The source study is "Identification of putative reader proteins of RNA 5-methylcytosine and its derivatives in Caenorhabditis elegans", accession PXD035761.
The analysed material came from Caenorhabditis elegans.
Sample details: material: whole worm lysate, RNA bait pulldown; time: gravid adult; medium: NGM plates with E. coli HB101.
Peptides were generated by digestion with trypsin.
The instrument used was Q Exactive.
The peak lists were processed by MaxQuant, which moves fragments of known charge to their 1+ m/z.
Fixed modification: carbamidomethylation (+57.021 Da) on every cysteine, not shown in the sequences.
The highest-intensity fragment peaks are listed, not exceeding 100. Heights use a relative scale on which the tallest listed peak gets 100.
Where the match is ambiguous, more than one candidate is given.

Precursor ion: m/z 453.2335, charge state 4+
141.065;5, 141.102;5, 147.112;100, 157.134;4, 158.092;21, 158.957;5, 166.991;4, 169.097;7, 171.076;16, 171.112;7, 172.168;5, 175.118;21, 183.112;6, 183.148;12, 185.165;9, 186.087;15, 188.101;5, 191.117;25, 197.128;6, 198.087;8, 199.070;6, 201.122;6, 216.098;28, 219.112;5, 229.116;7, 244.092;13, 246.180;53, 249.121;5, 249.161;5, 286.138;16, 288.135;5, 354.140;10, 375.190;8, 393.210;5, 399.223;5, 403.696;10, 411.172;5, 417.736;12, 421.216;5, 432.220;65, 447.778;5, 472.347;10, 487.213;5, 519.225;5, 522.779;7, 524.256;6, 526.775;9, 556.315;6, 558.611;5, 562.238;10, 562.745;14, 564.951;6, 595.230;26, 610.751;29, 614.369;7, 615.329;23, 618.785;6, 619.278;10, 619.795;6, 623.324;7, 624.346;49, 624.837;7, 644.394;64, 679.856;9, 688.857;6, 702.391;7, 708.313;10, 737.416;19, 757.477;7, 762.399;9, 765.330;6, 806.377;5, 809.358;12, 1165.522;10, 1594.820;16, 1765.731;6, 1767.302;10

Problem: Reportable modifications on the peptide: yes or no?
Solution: No, none.

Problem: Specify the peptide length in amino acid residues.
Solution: Its length is 16 residues.

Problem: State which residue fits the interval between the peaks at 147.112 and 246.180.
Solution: The gap comes to 99.068. The residue that fits is valine (V), residue mass 99.068.

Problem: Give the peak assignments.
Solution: 147.112 = y1 | 246.180 = y2 | 472.347 = y4 | 644.394 = y6 | 757.477 = y7 | 447.778 = y8(2+) | 624.346 = y11(2+) | 688.857 = y12(2+) | 762.399 = y13(2+) | 1594.820 = y14 | 216.098 = b2 | 615.329 = y11-H2O(2+) | 679.856 = y12-H2O(2+) | 198.087 = b2-H2O | 199.070 = b2-NH3 | 188.101 = a2 | 286.138 = int LGD | 354.140 = int HTD | 399.223 = int LGDL

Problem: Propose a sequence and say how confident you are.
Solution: TNAFEHTDHLGDLIVK (prob. 0.99)